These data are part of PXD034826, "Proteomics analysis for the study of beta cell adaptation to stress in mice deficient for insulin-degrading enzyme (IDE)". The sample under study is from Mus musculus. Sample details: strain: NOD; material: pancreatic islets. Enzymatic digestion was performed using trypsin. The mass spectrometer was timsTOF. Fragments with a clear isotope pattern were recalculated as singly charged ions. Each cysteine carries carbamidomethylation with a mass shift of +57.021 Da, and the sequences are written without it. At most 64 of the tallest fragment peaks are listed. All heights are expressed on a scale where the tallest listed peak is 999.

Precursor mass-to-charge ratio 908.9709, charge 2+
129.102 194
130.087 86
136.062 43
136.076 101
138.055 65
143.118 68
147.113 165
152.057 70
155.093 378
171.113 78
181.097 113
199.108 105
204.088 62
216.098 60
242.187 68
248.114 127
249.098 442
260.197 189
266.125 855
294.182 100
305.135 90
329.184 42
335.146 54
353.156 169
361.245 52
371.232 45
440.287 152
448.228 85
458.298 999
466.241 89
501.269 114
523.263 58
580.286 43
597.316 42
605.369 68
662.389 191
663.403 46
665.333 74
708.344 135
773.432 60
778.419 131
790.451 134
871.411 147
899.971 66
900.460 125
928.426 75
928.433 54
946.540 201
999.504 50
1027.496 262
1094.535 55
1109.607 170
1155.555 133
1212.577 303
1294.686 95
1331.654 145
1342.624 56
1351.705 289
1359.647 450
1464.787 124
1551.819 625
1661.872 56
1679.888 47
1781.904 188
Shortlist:
  HQSLGGQYGVQGFPTIK: very high
Modifications: none; Formula: C82H125N23O24; Monoisotopic mass: 1815.9268 Da; Precursor mass error: +0.3 ppm; Protein match: Protein disulfide-isomerase A6 (Pdia6, Q922R8); Position in protein: 86-102; Precursor neutral mass: 1815.927 Da; Order not shown by the fragments: none
Fragment ions:
147.113  y1
260.197  y2
361.245  y3
458.298  y4
605.369  y5
662.389  y6
790.451  y7
946.540  y9
1109.607  y10
1294.686  y12
1351.705  y13
1464.787  y14
1551.819  y15
1679.888  y16
266.125  b2
353.156  b3
466.241  b4
523.263  b5
580.286  b6
708.344  b7
871.411  b8
928.426  b9
1027.496  b10
1155.555  b11
1212.577  b12
1359.647  b13
129.102  y1-18
130.087  y1-17
242.187  y2-18
440.287  y4-18
1661.872  y16-18
248.114  b2-18
249.098  b2-17
335.146  b3-18
448.228  b4-18
1342.624  b13-17
999.504  a10
1331.654  a13
899.971  parent-18^2
900.460  parent-17^2
143.118  internal LG-28
171.113  internal LG
181.097  internal PT-18
199.108  internal PT
216.098  internal QS
329.184  internal QSL
136.076  Y immonium